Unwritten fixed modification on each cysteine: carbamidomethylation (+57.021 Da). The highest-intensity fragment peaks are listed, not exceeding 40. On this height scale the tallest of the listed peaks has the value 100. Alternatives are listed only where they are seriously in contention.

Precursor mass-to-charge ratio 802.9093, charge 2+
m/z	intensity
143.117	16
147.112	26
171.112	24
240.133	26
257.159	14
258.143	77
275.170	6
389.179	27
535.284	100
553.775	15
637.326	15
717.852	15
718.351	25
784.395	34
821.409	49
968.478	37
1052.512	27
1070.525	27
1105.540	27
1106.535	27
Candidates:
- AVSLEHFGASAPYQK	0.99
Formula: C73H109N19O22; Calculated mass: 1603.7995 Da; Precursor error: +2.9 ppm; Intensity explained: 97%; Cleavages seen: 8 of 14; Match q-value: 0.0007; Precursor neutral mass: 1603.804 Da
Assigned peaks:
ion	m/z
y1	147.112
y2	275.170
y4	535.284
y8	821.409
y9	968.478
y10	1105.540
y13(2+)	717.852
b2	171.112
b3	258.143
b6	637.326
b7	784.395
b11	1070.525
y2-18	257.159
b3-18	240.133
b11-18	1052.512
a2	143.117
PYQ internal	389.179
y13(2+)+i	718.351
y10+i	1106.535

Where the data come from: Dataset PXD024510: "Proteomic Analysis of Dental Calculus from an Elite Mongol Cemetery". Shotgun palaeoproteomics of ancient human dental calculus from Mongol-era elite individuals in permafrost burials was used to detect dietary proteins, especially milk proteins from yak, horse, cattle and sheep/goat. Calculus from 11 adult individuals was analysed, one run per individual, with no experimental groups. Sample details: organism: Homo sapiens; material: dental calculus (archaeological); extract: SP3 protein extraction, trypsin digest. Enzyme used for proteolysis: trypsin.